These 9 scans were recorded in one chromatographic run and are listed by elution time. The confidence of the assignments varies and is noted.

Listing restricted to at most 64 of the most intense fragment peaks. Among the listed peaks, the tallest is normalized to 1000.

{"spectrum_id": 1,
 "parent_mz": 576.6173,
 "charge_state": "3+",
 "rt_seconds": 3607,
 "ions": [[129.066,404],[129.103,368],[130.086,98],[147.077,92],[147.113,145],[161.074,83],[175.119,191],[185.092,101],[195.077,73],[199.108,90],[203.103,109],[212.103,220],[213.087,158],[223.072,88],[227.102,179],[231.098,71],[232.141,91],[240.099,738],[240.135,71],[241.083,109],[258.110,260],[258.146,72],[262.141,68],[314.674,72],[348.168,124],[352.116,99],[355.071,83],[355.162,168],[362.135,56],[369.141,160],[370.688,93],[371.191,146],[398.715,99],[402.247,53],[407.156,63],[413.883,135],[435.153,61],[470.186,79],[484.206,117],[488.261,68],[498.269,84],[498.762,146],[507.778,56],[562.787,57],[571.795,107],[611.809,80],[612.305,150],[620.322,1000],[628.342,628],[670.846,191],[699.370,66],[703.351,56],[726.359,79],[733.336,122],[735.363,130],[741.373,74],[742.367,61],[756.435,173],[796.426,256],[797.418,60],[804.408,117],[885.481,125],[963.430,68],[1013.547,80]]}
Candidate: EQETPEQEKPEVQR picked at isotope +1
Est. probability: 0.99
Ions assigned:
* 175.119 = y1+
* 402.247 = y3+
* 628.342 = y5+
* 314.674 = y5++
* 756.435 = y6+
* 885.481 = y7+
* 1013.547 = y8+
* 571.795 = y9++
* 620.322 = y10++
* 670.846 = y11++
* 735.363 = y12++
* 258.110 = b2+
* 498.269 = y8-H2O++
* 498.762 = y8-NH3++
* 562.787 = y9-H2O++
* 611.809 = y10-NH3++
* 726.359 = y12-H2O++
* 240.099 = b2-H2O+
* 241.083 = b2-NH3+
* 369.141 = b3-H2O+
* 470.186 = b4-H2O+
* 199.108 = internal TP
* 203.103 = internal ET-CO
* 213.087 = internal ET-H2O
* 227.102 = internal PE
* 231.098 = internal ET
* 240.135 = internal EK-H2O
* 258.146 = internal EK
* 355.162 = internal PEQ
* 484.206 = internal PEQE
* 612.305 = internal PEQEK

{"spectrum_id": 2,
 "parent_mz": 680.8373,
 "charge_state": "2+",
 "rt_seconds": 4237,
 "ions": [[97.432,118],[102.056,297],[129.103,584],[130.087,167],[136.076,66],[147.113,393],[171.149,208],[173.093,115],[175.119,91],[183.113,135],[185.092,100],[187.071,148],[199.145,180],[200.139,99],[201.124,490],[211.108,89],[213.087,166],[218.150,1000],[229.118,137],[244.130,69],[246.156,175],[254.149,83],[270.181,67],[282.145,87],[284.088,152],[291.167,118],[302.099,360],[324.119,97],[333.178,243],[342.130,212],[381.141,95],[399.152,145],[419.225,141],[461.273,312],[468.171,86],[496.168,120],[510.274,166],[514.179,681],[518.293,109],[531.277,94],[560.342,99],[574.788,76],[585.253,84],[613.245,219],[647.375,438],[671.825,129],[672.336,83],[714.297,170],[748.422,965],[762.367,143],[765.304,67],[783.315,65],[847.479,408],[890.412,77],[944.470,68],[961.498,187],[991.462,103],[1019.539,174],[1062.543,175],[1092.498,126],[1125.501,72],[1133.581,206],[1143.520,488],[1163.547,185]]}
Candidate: ET[Dehydrated]EGDVTSVKDAK
Est. probability: 0.45
Not ruled out: E[Dehydrated]TEGDVTSVKDAK [0.30]; ETE[Dehydrated]GDVTSVKDAK [0.10]
Ions assigned for the leading candidate:
* 147.113 = y1+
* 218.150 = y2+
* 333.178 = y3+
* 461.273 = y4+
* 560.342 = y5+
* 647.375 = y6+
* 748.422 = y7+
* 1019.539 = y10+
* 510.274 = y10++
* 213.087 = b2+
* 342.130 = b3+
* 399.152 = b4+
* 514.179 = b5+
* 613.245 = b6+
* 714.297 = b7+
* 1143.520 = b11+
* 129.103 = y1-H2O+
* 130.087 = y1-NH3+
* 200.139 = y2-H2O+
* 201.124 = y2-NH3+
* 324.119 = b3-H2O+
* 381.141 = b4-H2O+
* 496.168 = b5-H2O+
* 783.315 = b8-H2O+
* 1125.501 = b11-H2O+
* 102.056 = a1+
* 185.092 = a2+
* 585.253 = a6+
* 671.825 = precursor-H2O++
* 187.071 = internal EG
* 244.130 = internal KD
* 284.088 = internal EGD-H2O
* 302.099 = internal EGD

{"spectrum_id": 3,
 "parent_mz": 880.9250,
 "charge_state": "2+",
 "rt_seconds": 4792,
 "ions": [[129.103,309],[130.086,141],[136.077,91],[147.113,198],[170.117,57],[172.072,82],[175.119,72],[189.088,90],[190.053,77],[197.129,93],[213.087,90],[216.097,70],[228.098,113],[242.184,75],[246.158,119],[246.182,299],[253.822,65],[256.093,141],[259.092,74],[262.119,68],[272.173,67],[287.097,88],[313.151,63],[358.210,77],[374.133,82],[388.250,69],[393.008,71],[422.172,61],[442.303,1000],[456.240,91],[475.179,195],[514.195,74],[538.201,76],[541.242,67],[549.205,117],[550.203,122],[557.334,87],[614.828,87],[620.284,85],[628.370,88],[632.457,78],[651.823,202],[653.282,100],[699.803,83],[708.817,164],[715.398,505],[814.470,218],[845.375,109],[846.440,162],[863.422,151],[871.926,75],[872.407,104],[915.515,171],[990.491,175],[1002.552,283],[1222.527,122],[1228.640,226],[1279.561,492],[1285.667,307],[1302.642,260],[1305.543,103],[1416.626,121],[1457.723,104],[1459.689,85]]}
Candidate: TSNGDGPESTVSADPVVK picked at isotope +1
Est. probability: 0.99
Ions assigned:
* 147.113 = y1+
* 246.182 = y2+
* 442.303 = y4+
* 557.334 = y5+
* 628.370 = y6+
* 715.398 = y7+
* 814.470 = y8+
* 915.515 = y9+
* 1002.552 = y10+
* 1228.640 = y12+
* 614.828 = y12++
* 1285.667 = y13+
* 1457.723 = y15+
* 189.088 = b2+
* 475.179 = b5+
* 129.103 = y1-H2O+
* 130.086 = y1-NH3+
* 514.195 = b6-H2O+
* 172.072 = internal NG
* 197.129 = internal PV
* 213.087 = internal DP
* 287.097 = internal NGD
* 374.133 = internal SNGD

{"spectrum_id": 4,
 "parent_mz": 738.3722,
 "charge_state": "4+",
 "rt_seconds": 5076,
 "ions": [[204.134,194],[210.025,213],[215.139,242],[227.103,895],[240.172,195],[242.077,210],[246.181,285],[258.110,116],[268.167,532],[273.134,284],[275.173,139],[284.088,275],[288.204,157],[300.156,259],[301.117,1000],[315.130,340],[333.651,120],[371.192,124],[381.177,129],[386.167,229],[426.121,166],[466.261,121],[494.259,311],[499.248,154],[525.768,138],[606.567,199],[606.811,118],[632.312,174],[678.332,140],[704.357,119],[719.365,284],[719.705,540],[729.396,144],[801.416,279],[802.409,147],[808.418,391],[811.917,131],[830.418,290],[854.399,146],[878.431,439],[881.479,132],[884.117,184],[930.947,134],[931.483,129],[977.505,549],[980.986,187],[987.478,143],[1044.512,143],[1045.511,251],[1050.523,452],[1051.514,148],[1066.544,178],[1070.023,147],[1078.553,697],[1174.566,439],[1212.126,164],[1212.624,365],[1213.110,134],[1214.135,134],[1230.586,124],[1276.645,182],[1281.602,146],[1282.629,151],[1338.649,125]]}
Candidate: NGEPEPGIPVVNGEKETSKGEPGTEEIR picked at isotope +1
Est. probability: 0.90
Ions assigned:
* 288.204 = y2+
* 704.357 = y6+
* 801.416 = y7+
* 987.478 = y9+
* 930.947 = y17++
* 1078.553 = y20++
* 719.365 = y20+++
* 1212.126 = y23++
* 808.418 = y23+++
* 1276.645 = y24++
* 301.117 = b3+
* 1070.023 = y20-NH3++
* 284.088 = b3-NH3+
* 268.167 = internal PGI
* 381.177 = internal PEPG
* 494.259 = internal PEPGI
* 719.705 = y20+++ isotope
* 1212.624 = y23++ isotope

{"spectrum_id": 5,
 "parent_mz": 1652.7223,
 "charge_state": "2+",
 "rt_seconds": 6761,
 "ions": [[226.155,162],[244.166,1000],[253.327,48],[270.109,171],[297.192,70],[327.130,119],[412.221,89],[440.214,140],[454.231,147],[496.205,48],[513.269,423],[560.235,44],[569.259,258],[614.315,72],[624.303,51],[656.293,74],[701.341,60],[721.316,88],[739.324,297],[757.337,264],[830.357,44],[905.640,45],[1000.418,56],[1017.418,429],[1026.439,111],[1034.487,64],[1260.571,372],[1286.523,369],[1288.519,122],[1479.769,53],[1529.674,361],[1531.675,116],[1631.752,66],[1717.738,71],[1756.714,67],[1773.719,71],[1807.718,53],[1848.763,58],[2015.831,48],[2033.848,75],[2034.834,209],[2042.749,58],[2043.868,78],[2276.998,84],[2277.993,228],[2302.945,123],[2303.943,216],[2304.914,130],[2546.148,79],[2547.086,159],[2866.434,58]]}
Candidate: DPGGLESTPGDPEGFESTPGDPEGFESTPGDPK picked at isotope +2
Est. probability: 0.90
Ions assigned:
* 244.166 = y2+
* 513.269 = y5+
* 614.315 = y6+
* 701.341 = y7+
* 1034.487 = y10+
* 1260.571 = y12+
* 1529.674 = y15+
* 1717.738 = y17+
* 2276.998 = y22+
* 270.109 = b3+
* 327.130 = b4+
* 440.214 = b5+
* 569.259 = b6+
* 656.293 = b7+
* 757.337 = b8+
* 1026.439 = b11+
* 226.155 = y2-H2O+
* 2033.848 = y20-NH3+
* 739.324 = b8-H2O+
* 412.221 = a5+
* 454.231 = internal PGGLE
* 496.205 = internal PGDPE
* 560.235 = internal PEGFE
* 2277.993 = y22+ isotope

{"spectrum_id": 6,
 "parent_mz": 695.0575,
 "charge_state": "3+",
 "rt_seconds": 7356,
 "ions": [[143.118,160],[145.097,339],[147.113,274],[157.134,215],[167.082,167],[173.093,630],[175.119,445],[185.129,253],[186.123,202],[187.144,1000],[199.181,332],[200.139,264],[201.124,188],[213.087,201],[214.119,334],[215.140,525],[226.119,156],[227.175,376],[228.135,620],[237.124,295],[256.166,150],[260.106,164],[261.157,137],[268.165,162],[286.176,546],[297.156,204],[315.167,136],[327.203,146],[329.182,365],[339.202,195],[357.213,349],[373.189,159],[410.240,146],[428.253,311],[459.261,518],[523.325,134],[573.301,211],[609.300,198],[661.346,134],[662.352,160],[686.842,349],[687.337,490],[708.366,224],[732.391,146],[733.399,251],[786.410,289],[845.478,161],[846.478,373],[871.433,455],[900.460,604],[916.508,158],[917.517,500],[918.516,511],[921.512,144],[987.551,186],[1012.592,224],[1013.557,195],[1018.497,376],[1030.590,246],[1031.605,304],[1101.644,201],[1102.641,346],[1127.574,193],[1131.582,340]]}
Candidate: TLNVVQSVLNINVNNPTNK picked at isotope +2
Est. probability: 0.98
Ions assigned:
* 147.113 = y1+
* 261.157 = y2+
* 459.261 = y4+
* 573.301 = y5+
* 687.337 = y6+
* 786.410 = y7+
* 900.460 = y8+
* 1013.557 = y9+
* 1127.574 = y10+
* 215.140 = b2+
* 329.182 = b3+
* 428.253 = b4+
* 173.093 = y3-NH3++
* 410.240 = b4-H2O+
* 187.144 = a2+
* 297.156 = internal VQS-H2O
* 315.167 = internal VQS
* 327.203 = internal LNV

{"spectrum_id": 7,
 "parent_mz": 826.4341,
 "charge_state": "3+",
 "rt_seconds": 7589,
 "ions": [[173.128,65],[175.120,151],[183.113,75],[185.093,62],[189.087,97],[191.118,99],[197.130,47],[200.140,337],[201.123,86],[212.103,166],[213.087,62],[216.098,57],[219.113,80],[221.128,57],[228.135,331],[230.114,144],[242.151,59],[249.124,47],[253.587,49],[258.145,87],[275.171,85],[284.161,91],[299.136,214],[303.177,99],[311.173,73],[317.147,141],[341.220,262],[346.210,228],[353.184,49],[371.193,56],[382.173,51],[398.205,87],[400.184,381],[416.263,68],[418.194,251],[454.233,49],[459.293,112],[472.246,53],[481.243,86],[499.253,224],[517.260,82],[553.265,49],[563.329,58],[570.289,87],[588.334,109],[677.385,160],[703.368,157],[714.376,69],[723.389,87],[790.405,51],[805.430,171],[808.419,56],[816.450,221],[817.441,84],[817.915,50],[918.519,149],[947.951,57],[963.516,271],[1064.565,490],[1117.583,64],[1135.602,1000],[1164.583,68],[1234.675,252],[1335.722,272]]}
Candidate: NLILKPGGSLDGM[Oxidation]DMLQNFLQR picked at isotope +1
Est. probability: 0.90
Not ruled out: NLILKPGGSLDGMDM[Oxidation]LQNFLQR picked at isotope +1 [0.05]
Ions assigned for the leading candidate:
* 175.120 = y1+
* 303.177 = y2+
* 416.263 = y3+
* 563.329 = y4+
* 677.385 = y5+
* 805.430 = y6+
* 918.519 = y7+
* 1164.583 = y9+
* 947.951 = y17++
* 228.135 = b2+
* 341.220 = b3+
* 714.376 = b14++
* 200.140 = a2+
* 212.103 = internal PGG
* 258.145 = internal GSL
* 299.136 = internal PGGS

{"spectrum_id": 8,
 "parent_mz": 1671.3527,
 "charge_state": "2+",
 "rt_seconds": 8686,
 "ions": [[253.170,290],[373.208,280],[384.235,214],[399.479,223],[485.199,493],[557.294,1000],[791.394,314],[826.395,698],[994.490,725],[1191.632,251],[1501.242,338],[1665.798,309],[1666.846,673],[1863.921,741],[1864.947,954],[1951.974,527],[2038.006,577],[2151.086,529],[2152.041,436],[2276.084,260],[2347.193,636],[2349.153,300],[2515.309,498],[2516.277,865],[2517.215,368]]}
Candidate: ILDPNSGEPAPVLSSPTPTDLSTFLSFPSPEK picked at isotope +1
Est. probability: 0.90
Ions assigned:
* 373.208 = y3+
* 557.294 = y5+
* 791.394 = y7+
* 2038.006 = y19+
* 2151.086 = y20+
* 2347.193 = y22+
* 2515.309 = y24+
* 826.395 = b8+
* 994.490 = b10+
* 485.199 = internal PNSGE

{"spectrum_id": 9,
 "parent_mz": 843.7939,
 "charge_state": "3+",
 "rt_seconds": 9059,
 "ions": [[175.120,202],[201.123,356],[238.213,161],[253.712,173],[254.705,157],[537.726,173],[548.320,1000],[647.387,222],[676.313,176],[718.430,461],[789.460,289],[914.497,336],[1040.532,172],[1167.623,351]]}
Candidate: TVLTYVAAAAVGMLGASYAAVPLYR picked at isotope +1
Est. probability: 0.90
Ions assigned:
* 175.120 = y1+
* 548.320 = y4+
* 647.387 = y5+
* 718.430 = y6+
* 789.460 = y7+
* 1167.623 = y11+
* 201.123 = b2+

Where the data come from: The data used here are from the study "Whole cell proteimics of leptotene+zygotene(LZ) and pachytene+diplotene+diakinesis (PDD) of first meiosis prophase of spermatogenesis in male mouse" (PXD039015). The sample was obtained from Mus musculus. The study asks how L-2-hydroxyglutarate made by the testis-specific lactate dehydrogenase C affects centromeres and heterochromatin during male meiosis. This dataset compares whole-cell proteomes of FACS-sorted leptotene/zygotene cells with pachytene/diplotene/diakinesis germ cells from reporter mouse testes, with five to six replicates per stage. The digesting enzyme was trypsin. Peptides were fragmented with HCD and the spectra were recorded on Q Exactive Plus.